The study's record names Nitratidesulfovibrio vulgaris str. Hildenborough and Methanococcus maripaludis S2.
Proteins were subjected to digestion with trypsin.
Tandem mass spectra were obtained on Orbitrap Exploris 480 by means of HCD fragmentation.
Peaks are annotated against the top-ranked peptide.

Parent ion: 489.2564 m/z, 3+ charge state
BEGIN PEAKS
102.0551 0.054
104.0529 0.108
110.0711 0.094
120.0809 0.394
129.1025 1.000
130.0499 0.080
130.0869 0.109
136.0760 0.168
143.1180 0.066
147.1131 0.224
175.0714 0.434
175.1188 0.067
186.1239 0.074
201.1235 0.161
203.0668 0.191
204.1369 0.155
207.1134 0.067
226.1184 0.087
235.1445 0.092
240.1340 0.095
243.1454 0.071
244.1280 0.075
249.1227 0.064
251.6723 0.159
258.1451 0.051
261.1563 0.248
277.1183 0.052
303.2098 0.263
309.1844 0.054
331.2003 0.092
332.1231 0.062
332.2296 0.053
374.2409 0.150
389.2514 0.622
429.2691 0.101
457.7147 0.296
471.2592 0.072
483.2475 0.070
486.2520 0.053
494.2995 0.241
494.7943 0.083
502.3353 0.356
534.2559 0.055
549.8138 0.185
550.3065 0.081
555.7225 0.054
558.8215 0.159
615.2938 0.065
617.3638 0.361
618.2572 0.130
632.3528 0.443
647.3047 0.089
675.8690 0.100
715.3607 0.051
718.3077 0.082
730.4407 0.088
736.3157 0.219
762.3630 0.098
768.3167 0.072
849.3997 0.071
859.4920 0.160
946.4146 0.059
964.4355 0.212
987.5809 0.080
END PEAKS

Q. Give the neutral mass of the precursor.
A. From (m/z − 1.00728) × 3 we get 1464.747 Da.

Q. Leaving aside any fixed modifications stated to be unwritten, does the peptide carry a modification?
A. None to report.

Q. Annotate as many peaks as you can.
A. imm E = 102.0551; imm F = 120.0809; y1-H2O = 129.1025; y1-NH3 = 130.0869; y1 = 147.1131; a2 = 175.0714; int(GK) = 186.1239; b2 = 203.0668; int(EK-H2O) = 240.1340; int(GGK) = 243.1454; int(FE-CO) = 249.1227; y5^2 = 251.6723; int(EK) = 258.1451; int(FE) = 277.1183; y6^2 = 309.1844; b3-H2O = 332.1231; y3 = 332.2296; y4 = 389.2514; y9^2 = 494.2995; y5 = 502.3353; int(FEKE) = 534.2559; y10-H2O^2 = 549.8138; y10-NH3^2 = 550.3065; y10^2 = 558.8215; y6 = 617.3638; y11^2 = 632.3528; y12^2 = 675.8690; b6-H2O = 718.3077; y7 = 730.4407; b6 = 736.3157; b7 = 849.3997; y8 = 859.4920; b8-H2O = 946.4146; b8 = 964.4355; y9 = 987.5809

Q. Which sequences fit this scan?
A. DSFEKEIDLGGKK 99%

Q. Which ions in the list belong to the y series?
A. y1, y3, y4, y5, y6, y7, y8, y9, y10, y11 and y12.